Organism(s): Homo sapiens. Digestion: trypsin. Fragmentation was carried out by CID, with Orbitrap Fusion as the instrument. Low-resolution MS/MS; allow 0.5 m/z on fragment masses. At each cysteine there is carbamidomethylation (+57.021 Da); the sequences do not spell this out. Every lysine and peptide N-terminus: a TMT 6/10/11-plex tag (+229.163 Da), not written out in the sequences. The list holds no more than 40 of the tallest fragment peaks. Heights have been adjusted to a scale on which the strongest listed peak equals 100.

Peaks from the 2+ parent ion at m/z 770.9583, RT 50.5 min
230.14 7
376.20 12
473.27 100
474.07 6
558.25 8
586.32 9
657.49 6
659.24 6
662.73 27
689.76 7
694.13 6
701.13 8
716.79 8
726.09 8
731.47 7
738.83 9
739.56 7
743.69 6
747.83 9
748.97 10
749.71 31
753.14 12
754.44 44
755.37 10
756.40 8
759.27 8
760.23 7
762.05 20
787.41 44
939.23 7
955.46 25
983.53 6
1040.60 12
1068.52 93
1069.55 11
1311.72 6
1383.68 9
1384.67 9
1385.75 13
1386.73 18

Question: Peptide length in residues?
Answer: 11 amino acid residues.

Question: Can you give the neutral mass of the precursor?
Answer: Applying (m/z − 1.00728) × 2 yields 1539.902 Da.

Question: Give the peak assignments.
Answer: 376.20 (y1), 473.27 (y2), 558.25 (b4), 586.32 (y3), 657.49 (y4), 659.24 (b5), 754.44 (y5), 755.37 (y5 isotope), 759.27 (a6), 762.05 (prec-H2O++), 787.41 (b6), 955.46 (b8), 983.53 (y7), 1040.60 (a9), 1068.52 (b9), 1069.55 (b9 isotope)

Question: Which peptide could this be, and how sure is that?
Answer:
* GPSSTQPALPK, 0.99

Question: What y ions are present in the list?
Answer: y1, y2, y3, y4, y5 and y7.

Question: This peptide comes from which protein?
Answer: NADH dehydrogenase [ubiquinone] iron-sulfur protein 7, mitochondrial (NDUFS7, O75251), residues 38 to 48.

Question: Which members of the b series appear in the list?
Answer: b4, b5, b6, b8 and b9.

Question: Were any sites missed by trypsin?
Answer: No, none.